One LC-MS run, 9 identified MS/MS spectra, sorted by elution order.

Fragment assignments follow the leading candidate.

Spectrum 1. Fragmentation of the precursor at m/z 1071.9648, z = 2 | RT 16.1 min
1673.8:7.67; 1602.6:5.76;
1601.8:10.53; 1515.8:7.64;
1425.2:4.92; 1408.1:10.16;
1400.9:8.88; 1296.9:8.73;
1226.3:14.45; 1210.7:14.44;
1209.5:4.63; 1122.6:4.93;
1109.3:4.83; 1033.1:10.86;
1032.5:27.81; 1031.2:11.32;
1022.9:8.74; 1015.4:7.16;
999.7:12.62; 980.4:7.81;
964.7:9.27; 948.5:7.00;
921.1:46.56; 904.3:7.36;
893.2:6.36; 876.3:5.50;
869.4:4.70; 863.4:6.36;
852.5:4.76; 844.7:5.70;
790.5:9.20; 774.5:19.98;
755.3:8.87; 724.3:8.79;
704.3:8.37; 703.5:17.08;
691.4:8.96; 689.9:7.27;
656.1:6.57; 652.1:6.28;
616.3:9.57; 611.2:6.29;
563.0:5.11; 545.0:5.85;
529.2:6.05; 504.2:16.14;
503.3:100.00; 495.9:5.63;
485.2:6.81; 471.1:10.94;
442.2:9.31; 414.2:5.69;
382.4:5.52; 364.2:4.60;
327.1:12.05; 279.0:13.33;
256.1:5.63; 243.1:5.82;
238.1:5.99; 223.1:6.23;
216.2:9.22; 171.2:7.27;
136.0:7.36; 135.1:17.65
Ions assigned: [(216.2, "b2"), (382.4, "b4-H2O"), (471.1, "b5"), (503.3, "y5"), (504.2, "y5 M+1"), (616.3, "y6"), (691.4, "y15-H2O++"), (703.5, "y7"), (704.3, "y7 M+1"), (774.5, "y8"), (863.4, "y19-H2O++"), (921.1, "y20++"), (948.5, "y10"), (964.7, "y21++"), (1122.6, "y12"), (1209.5, "y13"), (1601.8, "y17"), (1602.6, "y17 M+1")]
Sequences that fit:
  SQSPAASDCSSSSSSASLPSSGR	0.90

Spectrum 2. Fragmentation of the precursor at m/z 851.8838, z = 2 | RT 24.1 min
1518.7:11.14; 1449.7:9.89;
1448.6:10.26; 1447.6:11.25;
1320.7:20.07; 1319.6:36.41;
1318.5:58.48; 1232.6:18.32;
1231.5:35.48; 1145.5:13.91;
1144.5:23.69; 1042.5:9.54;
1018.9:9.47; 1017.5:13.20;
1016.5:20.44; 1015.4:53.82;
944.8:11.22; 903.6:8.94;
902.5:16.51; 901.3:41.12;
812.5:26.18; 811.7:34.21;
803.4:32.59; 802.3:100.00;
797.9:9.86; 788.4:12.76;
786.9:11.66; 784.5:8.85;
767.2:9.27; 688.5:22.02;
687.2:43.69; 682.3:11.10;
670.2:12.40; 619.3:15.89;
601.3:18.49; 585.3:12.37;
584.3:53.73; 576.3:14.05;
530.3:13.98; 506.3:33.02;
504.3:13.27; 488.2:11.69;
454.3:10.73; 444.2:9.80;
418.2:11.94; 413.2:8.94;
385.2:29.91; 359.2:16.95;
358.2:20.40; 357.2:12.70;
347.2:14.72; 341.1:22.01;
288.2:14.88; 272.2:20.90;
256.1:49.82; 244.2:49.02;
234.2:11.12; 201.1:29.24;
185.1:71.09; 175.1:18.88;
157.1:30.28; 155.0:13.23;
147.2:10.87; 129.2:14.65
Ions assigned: [(129.2, "y1-H2O"), (147.2, "y1"), (157.1, "a2"), (185.1, "b2"), (244.2, "y2"), (256.1, "b3"), (341.1, "y3-NH3"), (357.2, "a4"), (358.2, "y3"), (385.2, "b4"), (444.2, "a5"), (454.3, "b5-H2O"), (584.3, "y5"), (585.3, "y5 M+1"), (670.2, "y6-NH3 or b7-H2O"), (687.2, "y6"), (802.3, "y7 or b8"), (901.3, "y8"), (902.5, "y8 M+1"), (1015.4, "y9"), (1016.5, "b10"), (1017.5, "b10 M+1"), (1144.5, "y10"), (1145.5, "y10 M+1"), (1231.5, "y11"), (1232.6, "y11 M+1"), (1318.5, "y12"), (1319.6, "y12 M+1"), (1447.6, "y13"), (1448.6, "y13 M+1"), (1518.7, "y14")]
Sequences that fit:
  IAAESSENVDCPENPK	0.90

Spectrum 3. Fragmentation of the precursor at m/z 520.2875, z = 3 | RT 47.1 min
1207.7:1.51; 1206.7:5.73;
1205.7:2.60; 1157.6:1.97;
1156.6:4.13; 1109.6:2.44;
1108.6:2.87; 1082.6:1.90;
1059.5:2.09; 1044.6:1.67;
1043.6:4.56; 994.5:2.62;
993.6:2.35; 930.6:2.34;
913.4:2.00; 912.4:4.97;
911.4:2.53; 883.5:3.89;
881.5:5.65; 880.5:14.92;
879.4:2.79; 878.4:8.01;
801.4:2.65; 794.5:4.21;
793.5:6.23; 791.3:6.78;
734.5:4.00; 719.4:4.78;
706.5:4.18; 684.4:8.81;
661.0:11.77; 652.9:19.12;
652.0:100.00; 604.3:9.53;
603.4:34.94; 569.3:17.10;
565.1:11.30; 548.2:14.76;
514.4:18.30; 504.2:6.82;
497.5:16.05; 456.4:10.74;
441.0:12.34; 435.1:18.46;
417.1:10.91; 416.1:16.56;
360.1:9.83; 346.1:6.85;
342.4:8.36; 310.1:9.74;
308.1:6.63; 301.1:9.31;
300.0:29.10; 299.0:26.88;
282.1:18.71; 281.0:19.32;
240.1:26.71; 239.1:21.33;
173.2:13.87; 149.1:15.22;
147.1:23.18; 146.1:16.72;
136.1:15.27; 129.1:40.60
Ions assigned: [(129.1, "y1-H2O"), (136.1, "immonium Y"), (147.1, "y1"), (239.1, "b2-H2O"), (240.1, "b2-NH3"), (435.1, "y11+++"), (441.0, "y7++"), (456.4, "b8-H2O++"), (497.5, "y8++"), (514.4, "p-H2O+++"), (548.2, "b5-H2O"), (603.4, "y10++"), (652.0, "y11++"), (793.5, "y6"), (880.5, "y7"), (881.5, "y7 M+1"), (911.4, "b8-H2O"), (912.4, "b8-NH3"), (913.4, "b8-NH3 M+1"), (993.6, "y8"), (1108.6, "y9"), (1109.6, "y9 M+1"), (1205.7, "y10")]
Sequences that fit:
  QQPPDISYKELLK	0.99

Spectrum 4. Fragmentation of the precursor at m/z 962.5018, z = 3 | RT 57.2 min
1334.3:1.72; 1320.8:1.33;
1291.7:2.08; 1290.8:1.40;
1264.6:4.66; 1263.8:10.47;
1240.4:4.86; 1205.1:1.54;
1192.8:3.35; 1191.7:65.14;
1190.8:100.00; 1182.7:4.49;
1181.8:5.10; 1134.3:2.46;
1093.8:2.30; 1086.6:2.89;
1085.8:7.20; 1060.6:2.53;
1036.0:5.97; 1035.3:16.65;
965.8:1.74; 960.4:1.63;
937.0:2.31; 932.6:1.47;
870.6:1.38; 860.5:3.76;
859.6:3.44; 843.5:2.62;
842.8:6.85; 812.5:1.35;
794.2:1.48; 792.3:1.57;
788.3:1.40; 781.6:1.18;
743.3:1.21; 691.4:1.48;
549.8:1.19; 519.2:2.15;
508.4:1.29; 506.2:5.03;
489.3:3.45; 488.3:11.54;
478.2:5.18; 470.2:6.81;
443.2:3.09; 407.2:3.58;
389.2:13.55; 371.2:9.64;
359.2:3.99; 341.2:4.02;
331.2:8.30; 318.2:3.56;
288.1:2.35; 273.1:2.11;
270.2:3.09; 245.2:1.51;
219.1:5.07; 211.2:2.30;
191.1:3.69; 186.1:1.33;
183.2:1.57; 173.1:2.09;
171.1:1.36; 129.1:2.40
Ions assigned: [(129.1, "y1-H2O"), (191.1, "a2"), (219.1, "b2"), (288.1, "b3-H2O"), (331.2, "y3"), (389.2, "b4-H2O"), (407.2, "b4"), (488.3, "b5-H2O"), (489.3, "b5-H2O M+1"), (506.2, "b5"), (519.2, "y5"), (859.6, "y9"), (937.0, "y19++"), (1035.3, "y21++"), (1085.8, "y22++"), (1181.8, "y24-H2O++"), (1190.8, "y24++"), (1240.4, "y25++")]
Sequences that fit:
  AFSTVPLTPVPRPSDSVSSTPAATSTPSK	0.99

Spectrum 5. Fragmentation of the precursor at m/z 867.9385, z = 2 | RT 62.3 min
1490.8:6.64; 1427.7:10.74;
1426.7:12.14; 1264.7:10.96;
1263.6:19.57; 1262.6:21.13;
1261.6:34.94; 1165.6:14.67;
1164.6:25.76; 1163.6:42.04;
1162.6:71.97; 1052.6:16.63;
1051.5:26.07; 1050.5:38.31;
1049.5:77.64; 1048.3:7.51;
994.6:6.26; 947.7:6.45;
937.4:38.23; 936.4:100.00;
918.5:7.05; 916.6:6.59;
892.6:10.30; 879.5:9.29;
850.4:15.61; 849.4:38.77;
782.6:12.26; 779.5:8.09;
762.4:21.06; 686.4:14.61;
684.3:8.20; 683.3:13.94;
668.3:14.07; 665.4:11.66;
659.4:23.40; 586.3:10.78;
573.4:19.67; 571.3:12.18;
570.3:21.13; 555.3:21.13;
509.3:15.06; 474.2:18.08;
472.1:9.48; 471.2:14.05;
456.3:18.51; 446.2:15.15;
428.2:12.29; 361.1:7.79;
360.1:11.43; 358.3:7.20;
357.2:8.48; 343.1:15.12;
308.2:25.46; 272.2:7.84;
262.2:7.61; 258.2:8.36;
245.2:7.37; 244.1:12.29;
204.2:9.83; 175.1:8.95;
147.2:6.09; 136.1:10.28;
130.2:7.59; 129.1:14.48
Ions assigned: [(175.1, "y1"), (244.1, "y2-H2O"), (262.2, "y2"), (343.1, "b4-H2O"), (361.1, "b4"), (446.2, "a5"), (456.3, "b5-H2O"), (474.2, "b5"), (555.3, "b6-H2O"), (573.4, "b6"), (659.4, "y6"), (668.3, "b7-H2O"), (686.4, "b7"), (762.4, "y7"), (849.4, "y8"), (850.4, "y8 M+1"), (918.5, "y9-H2O"), (936.4, "y9"), (937.4, "y9 M+1"), (1049.5, "y10"), (1050.5, "y10 M+1"), (1162.6, "y11"), (1163.6, "y11 M+1"), (1261.6, "y12"), (1262.6, "y12 M+1")]
Sequences that fit:
  ESSGLVLLSSCPQTASR	0.90

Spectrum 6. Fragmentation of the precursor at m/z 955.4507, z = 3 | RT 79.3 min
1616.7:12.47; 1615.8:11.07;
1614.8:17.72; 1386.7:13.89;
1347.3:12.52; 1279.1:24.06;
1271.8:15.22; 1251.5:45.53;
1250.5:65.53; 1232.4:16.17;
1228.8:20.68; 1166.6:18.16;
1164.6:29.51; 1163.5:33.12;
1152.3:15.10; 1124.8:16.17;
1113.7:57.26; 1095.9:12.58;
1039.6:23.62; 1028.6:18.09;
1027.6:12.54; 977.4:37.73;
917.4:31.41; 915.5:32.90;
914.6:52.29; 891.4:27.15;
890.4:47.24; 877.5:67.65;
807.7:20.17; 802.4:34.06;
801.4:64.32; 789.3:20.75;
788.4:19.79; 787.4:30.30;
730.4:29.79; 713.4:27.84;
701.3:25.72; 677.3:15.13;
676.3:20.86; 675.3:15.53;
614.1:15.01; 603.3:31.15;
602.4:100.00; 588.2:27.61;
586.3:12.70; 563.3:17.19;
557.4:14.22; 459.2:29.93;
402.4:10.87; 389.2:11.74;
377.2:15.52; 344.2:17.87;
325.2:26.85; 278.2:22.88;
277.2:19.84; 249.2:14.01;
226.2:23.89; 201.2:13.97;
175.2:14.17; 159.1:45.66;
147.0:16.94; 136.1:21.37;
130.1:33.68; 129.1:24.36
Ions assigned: [(129.1, "y1-H2O or a1"), (130.1, "y1-NH3"), (147.0, "y1"), (159.1, "immonium W"), (278.2, "y2"), (377.2, "y3"), (602.4, "y5"), (603.3, "y5 M+1"), (713.4, "y6-NH3"), (730.4, "y6"), (801.4, "y7"), (802.4, "y7 M+1"), (890.4, "b9"), (891.4, "b9 M+1"), (914.6, "y8"), (915.5, "y8 M+1"), (977.4, "b10"), (1027.6, "y9"), (1028.6, "y18-H2O++"), (1152.3, "y21++"), (1163.5, "b11"), (1164.6, "b11 M+1"), (1250.5, "b12"), (1251.5, "b12 M+1"), (1271.8, "y11"), (1386.7, "y12"), (1614.8, "y14"), (1615.8, "y14 M+1")]
Sequences that fit:
  RFNGSDGGVSWSPMDDELLAQPQVMK	0.99

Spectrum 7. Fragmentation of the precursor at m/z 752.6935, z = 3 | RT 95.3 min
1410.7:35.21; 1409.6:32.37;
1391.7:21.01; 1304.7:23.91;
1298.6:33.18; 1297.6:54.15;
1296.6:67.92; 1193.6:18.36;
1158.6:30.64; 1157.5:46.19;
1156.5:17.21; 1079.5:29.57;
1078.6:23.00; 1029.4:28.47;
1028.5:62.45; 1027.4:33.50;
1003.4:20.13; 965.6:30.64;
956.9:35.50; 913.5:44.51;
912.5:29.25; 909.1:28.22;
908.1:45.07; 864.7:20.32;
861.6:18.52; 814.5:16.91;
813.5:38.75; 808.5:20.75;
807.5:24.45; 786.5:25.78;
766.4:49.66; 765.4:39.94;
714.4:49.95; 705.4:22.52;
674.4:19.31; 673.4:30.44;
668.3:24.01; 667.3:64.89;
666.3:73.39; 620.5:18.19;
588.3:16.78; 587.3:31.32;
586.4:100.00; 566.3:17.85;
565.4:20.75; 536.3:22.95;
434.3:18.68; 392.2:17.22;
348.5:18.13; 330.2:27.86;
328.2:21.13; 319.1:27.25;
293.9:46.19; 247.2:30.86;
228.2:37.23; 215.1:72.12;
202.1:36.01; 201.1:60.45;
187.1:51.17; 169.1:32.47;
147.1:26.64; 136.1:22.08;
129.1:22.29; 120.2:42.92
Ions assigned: [(120.2, "immonium F"), (129.1, "y1-H2O"), (136.1, "immonium Y"), (147.1, "y1"), (187.1, "a2"), (215.1, "b2"), (293.9, "y2"), (328.2, "b3"), (536.3, "y4"), (673.4, "y5"), (705.4, "y11++"), (786.5, "y6"), (807.5, "y13++"), (864.7, "y14++"), (908.1, "y15++"), (1078.6, "y8"), (1193.6, "y9"), (1296.6, "y10"), (1297.6, "y10 M+1"), (1391.7, "y11-H2O"), (1409.6, "y11"), (1410.7, "y11 M+1")]
Sequences that fit:
  VDLNSNGFICDYELHELFK	0.90

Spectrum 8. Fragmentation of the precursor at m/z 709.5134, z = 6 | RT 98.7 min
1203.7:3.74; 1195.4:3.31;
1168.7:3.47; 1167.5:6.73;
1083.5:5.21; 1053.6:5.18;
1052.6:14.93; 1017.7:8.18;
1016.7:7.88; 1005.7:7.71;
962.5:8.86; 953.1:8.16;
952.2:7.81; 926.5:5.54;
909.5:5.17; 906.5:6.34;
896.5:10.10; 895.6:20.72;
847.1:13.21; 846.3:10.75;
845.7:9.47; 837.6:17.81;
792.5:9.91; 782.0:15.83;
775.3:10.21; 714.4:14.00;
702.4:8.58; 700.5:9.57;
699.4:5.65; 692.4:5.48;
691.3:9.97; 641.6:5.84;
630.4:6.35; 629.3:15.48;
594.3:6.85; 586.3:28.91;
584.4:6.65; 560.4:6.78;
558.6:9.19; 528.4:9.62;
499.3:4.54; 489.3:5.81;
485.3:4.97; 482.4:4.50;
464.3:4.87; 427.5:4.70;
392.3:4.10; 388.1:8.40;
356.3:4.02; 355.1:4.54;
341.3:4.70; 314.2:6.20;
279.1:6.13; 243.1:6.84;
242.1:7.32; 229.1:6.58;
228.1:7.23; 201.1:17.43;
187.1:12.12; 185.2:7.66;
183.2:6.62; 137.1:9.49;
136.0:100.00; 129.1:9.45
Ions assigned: [(129.1, "y1-H2O"), (136.0, "immonium Y"), (242.1, "b2"), (499.3, "y4-H2O"), (629.3, "b6"), (630.4, "b6 M+1"), (700.5, "y11++"), (702.4, "y6"), (775.3, "b7-NH3"), (782.0, "y12++"), (792.5, "b7"), (895.6, "y14++"), (952.2, "y15++"), (1016.7, "y16++")]
Sequences that fit:
  IQNTGDYYDLYGGEKFATLAELVQYYMEHHGQLKEK	0.90

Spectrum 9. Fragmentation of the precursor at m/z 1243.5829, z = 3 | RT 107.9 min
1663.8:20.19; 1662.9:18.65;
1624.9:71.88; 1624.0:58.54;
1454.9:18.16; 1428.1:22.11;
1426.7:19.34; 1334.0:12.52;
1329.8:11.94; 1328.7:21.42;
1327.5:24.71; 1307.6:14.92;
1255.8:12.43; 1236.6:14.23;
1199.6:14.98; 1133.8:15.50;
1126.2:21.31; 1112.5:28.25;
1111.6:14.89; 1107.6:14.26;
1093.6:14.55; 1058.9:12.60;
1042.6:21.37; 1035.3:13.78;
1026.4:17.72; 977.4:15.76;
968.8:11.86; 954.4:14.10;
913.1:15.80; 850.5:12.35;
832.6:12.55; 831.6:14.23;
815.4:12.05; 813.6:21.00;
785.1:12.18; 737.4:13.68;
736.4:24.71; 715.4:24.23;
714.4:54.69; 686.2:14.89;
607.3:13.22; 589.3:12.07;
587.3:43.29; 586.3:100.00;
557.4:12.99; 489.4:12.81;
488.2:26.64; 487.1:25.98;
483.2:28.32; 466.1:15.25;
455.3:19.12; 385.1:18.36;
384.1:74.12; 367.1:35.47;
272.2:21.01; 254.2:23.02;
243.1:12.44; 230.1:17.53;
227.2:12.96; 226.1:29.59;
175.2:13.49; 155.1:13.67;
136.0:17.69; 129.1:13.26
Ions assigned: [(175.2, "y1"), (230.1, "b2"), (254.2, "y2-H2O"), (272.2, "y2"), (367.1, "b4-NH3"), (384.1, "b4"), (385.1, "b4 M+1"), (455.3, "a5"), (466.1, "b5-NH3"), (483.2, "b5"), (589.3, "y5-H2O"), (607.3, "y5"), (736.4, "y6"), (737.4, "y6 M+1"), (913.1, "b19++"), (977.4, "y8 or b20++"), (1255.8, "b25++"), (1624.0, "y30++"), (1662.9, "y14"), (1663.8, "y14 M+1")]
Sequences that fit:
  DNPGVPGNAGPPSHIIGDEEIPENCLEQLEMGFPR	0.90

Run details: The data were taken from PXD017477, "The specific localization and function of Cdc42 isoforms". The sample was taken from Homo sapiens. Sample conditions: strain: HEK; material: cell lysate; extract: GFP-Trap immunoprecipitation, on-bead trypsin/LysC digest; time: 2 days after transfection. Protein cleavage by trypsin. The instrument was Orbitrap Fusion, and the fragmentation method was HCD. Fragments were measured at unit resolution, so match them within 0.5 m/z.